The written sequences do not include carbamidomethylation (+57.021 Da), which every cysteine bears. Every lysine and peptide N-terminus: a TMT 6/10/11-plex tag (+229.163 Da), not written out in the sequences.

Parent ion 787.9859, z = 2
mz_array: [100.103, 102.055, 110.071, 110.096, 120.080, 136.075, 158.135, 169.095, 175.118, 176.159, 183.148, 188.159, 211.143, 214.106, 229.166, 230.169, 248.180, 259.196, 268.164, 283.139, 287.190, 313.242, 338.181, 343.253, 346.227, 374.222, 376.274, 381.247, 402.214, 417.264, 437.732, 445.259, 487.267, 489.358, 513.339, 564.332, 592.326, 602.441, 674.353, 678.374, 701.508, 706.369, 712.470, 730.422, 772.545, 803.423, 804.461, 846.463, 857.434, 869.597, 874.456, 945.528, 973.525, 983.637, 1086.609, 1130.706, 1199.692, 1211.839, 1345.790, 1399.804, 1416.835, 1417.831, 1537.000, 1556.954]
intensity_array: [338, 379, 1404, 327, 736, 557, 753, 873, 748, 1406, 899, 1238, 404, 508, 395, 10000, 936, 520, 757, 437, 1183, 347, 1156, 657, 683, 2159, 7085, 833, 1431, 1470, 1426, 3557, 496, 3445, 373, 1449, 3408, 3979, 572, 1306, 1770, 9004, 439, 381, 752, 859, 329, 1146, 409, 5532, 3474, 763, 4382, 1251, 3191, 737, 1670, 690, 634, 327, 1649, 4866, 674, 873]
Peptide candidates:
1. GSAFNPAVLIK, probability 99%
Elemental formula: C68[13C]8H125N15[15N]2O18
Theoretical neutral mass: 1573.9598 Da
Mass error: -1.6 ppm
Explained intensity: 74%
Bonds covered: 10 of 10
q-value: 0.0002
Measured neutral mass: 1573.957 Da
Order not shown by the fragments: none
Peak identities:
376.274  y1
489.358  y2
602.441  y3
701.508  y4
772.545  y5
869.597  y6
983.637  y7
1130.706  y8
287.190  b1
374.222  b2
445.259  b3
592.326  b4
706.369  b5
803.423  b6
874.456  b7
973.525  b8
1086.609  b9
1199.692  b10
857.434  b7-NH3
259.196  a1
346.227  a2
417.264  a3
564.332  a4
678.374  a5
846.463  a7
945.528  a8
169.095  int(PA)
268.164  int(PAV)
283.139  int(NPA)
381.247  int(PAVL)
120.080  immonium F
230.169  cleaved tag

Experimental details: Origin (species): Nematostella vectensis. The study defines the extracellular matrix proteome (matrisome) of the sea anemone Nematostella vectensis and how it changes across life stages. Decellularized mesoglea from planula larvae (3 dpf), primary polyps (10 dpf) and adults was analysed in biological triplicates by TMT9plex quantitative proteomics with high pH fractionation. Recorded for this sample: material: decellularized mesoglea (extracellular matrix). The proteins had been digested by trypsin. The data come from Q Exactive.